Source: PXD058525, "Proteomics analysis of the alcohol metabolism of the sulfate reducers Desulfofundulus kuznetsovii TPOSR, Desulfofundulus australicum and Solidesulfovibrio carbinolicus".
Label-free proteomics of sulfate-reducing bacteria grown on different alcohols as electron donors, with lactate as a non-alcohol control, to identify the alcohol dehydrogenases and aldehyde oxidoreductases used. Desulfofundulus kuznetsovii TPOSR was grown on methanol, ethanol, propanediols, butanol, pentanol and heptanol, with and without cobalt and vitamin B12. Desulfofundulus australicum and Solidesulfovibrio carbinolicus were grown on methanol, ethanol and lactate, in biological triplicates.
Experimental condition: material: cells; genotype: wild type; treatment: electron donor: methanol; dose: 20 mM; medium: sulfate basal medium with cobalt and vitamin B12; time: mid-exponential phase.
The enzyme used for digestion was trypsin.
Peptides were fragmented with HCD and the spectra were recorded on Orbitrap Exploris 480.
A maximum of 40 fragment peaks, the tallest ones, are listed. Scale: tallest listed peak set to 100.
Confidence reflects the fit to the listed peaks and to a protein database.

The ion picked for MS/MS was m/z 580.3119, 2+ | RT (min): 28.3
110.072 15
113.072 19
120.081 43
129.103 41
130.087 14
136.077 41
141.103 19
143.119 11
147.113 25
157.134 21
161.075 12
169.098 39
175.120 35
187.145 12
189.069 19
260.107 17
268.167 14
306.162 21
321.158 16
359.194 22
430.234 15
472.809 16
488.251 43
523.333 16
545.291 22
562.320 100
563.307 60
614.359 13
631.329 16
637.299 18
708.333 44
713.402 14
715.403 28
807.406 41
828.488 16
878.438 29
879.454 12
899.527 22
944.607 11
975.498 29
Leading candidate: ALPAVADEAFR
Chance of being right: 99%
Not ruled out: none close
Calculated mass: 1158.6033 Da
Precursor mass error: +5.1 ppm
Share of listed intensity explained: 33%
Protein: (Fe-S)-binding protein (C3Y92_09480, A0A4P6HN49)
Precursor neutral mass: 1158.609 Da
Explained peaks: 175.120 is y1, 637.299 is y5, 708.333 is y6, 807.406 is y7, 878.438 is y8, 975.498 is y9, 488.251 is y9^2, 523.333 is b6, 157.134 is a2, 268.167 is int(PAV), 120.081 is immonium F